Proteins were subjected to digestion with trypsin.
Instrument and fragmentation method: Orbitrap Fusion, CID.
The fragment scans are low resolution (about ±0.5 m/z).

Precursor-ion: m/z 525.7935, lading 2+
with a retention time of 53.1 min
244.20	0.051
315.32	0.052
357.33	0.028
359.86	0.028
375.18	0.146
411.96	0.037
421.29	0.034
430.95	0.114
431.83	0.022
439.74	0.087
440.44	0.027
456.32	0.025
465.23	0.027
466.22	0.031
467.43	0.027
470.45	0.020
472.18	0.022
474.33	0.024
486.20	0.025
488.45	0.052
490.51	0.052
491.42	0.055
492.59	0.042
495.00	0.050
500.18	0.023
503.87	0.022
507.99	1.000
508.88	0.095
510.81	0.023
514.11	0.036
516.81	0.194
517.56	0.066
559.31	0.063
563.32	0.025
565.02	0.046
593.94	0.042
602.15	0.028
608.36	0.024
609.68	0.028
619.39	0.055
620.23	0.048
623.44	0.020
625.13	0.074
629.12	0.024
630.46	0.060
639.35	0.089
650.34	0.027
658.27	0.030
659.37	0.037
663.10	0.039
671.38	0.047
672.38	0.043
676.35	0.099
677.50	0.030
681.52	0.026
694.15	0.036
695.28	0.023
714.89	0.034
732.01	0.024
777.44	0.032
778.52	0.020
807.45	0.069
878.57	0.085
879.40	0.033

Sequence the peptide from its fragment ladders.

Converting the precursor at m/z 525.7935 (2+) to neutral mass gives 1049.572 Da.

y series, read from the C-terminus, beginning at water plus a proton (19.018):
y2 244.20: +225.18 = maybe K/Q + P; order not shown
y3 375.18: +130.98 = M
y4 488.45: +113.27 = L/I
y5 559.31: +70.86 = A
y6 630.46: +71.15 = A
y7 777.44: +146.98 = F
y8 878.57: +101.13 = T
Delta mass, final y ion to intact peptide (MH+): 172.01 = maybe A + T, or D + G; order not shown

b ladder as read from the N-terminus, with a proton (1.007) as the base:
b 421.29: +420.28 = residues not identified by this step
b 563.32: +142.03 = a gap consistent with A + A
b 676.35: +113.03 = L/I
b 807.45: +131.10 = M
From the last b ion up to MH+ less water: 225.12 = maybe K/Q + P; order not shown

So far the sequence reads <172.01>TFAALM<225.18>, with masses in place of the unread parts. Any L could be I.

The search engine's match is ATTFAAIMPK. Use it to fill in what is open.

172.01 = AT (calculated 172.085)
225.18 = PK (calculated 225.148)
The peptide's calculated mass is 1049.558 Da.

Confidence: 99%
Labelled peaks:
  244.20 y2
  375.18 y3
  421.29 b4
  430.95 y8-H2O++
  439.74 y8++
  474.33 b5-H2O
  488.45 y4
  516.81 precursor-H2O++
  559.31 y5
  563.32 b6
  630.46 y6
  676.35 b7
  677.50 b7 13C
  777.44 y7
  778.52 y7 13C
  807.45 b8
  878.57 y8
  879.40 y8 13C